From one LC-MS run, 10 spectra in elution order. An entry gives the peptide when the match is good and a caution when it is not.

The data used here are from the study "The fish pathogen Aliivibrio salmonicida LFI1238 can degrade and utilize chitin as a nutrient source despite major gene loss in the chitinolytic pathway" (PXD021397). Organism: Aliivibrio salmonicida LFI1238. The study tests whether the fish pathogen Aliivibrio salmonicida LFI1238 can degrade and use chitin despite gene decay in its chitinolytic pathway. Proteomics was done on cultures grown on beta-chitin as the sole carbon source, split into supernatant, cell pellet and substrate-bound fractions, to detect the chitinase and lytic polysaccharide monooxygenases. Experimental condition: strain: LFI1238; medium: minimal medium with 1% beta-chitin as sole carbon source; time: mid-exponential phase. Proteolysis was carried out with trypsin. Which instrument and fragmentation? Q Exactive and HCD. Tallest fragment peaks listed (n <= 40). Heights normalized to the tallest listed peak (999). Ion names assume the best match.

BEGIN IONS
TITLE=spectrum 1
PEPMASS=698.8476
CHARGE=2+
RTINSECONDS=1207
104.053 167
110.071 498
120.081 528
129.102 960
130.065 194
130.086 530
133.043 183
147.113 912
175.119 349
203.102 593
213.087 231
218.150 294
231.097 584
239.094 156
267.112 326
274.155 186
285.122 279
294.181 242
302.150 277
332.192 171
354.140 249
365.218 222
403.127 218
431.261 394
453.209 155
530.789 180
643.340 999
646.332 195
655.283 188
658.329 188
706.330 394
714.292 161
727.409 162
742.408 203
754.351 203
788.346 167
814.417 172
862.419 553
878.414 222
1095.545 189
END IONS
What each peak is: no ion series assigned
Peptide call: unidentified
Precursor neutral mass: 1395.681 Da

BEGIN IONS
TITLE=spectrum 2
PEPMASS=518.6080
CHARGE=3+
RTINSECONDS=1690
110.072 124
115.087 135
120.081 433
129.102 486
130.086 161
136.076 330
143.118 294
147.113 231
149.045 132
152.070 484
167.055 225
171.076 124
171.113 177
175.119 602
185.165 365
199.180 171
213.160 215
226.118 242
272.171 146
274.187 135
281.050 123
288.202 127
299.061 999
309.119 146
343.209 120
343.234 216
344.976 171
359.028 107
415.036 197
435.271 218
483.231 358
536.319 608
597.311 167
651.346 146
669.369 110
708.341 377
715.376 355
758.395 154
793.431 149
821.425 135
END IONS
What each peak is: no ion series assigned
Peptide call: unknown
Precursor neutral mass: 1552.802 Da

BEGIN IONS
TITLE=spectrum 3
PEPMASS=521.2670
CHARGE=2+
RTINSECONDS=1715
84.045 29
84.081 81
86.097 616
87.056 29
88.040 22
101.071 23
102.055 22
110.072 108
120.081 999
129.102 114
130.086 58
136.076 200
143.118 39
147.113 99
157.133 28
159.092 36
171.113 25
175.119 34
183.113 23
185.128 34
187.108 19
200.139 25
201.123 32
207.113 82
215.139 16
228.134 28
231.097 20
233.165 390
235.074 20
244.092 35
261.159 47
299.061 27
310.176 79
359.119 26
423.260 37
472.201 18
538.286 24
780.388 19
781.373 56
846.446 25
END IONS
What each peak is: no ion series assigned
Peptide call: unassigned
Precursor neutral mass: 1040.519 Da

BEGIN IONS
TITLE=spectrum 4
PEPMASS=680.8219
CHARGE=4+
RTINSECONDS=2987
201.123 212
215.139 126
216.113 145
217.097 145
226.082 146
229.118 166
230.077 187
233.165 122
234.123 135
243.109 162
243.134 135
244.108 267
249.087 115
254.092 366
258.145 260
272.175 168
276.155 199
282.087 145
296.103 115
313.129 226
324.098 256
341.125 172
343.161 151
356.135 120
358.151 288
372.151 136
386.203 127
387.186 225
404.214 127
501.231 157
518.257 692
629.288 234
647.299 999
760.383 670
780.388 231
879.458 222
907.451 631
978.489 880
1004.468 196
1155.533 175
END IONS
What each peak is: no ion series assigned
Peptide call: no confident match
Precursor neutral mass: 2719.258 Da

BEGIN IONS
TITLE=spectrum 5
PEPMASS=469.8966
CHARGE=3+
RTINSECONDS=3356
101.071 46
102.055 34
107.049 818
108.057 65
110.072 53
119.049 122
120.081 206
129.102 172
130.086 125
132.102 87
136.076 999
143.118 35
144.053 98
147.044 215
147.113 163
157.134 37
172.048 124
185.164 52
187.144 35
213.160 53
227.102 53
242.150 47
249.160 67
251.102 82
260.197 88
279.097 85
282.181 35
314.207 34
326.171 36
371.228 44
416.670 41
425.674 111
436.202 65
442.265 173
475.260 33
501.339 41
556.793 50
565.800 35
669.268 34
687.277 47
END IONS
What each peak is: no ion series assigned
Peptide call: not identified
Precursor neutral mass: 1406.668 Da

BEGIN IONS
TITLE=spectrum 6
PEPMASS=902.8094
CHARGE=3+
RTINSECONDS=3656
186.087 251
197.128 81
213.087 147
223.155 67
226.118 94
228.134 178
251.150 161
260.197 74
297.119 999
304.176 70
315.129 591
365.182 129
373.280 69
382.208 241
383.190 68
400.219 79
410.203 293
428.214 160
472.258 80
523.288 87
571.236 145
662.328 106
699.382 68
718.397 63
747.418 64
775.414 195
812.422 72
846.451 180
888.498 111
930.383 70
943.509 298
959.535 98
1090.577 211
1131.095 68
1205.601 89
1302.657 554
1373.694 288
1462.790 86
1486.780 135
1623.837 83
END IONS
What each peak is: no ion series assigned
Peptide call: unknown
Precursor neutral mass: 2705.406 Da

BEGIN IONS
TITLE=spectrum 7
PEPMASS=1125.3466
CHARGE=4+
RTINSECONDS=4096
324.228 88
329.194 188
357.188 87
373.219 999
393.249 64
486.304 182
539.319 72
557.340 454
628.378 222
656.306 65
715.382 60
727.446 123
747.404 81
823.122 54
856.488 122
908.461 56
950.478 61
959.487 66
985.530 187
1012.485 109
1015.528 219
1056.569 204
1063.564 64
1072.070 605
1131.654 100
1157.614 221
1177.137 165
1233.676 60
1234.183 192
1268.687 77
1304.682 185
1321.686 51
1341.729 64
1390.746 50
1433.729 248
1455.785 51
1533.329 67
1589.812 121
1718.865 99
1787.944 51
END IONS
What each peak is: no ion series assigned
Peptide call: no reliable match
Precursor neutral mass: 4497.357 Da

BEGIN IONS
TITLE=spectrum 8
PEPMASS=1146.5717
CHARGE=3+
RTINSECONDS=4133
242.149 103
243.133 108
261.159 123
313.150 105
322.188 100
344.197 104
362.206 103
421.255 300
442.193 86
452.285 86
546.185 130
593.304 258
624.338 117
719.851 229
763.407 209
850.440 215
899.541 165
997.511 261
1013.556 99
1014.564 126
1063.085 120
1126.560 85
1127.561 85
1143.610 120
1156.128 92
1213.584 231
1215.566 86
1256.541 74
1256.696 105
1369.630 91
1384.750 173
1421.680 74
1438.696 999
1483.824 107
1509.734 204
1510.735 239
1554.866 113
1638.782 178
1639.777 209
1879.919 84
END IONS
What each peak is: no ion series assigned
Peptide call: no reliable match
Precursor neutral mass: 3436.693 Da

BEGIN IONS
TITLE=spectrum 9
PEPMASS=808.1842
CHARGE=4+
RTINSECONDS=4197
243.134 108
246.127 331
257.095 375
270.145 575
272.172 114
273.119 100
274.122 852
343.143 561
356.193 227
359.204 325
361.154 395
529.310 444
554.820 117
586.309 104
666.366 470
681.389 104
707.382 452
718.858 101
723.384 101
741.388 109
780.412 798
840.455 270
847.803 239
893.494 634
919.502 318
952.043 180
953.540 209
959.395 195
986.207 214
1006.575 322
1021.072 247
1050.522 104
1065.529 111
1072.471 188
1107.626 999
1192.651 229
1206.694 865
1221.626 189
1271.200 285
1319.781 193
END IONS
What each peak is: no ion series assigned
Peptide call: unidentified
Precursor neutral mass: 3228.708 Da

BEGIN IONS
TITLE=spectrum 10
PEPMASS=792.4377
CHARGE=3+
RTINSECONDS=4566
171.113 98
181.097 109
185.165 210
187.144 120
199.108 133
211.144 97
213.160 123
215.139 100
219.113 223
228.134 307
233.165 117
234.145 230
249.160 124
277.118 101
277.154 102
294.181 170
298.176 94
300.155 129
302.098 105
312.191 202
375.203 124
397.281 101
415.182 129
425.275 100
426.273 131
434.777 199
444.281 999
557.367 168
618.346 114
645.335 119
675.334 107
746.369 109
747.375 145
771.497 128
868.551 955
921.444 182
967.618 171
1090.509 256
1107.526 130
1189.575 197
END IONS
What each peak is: no ion series assigned
Peptide call: none found
Precursor neutral mass: 2374.291 Da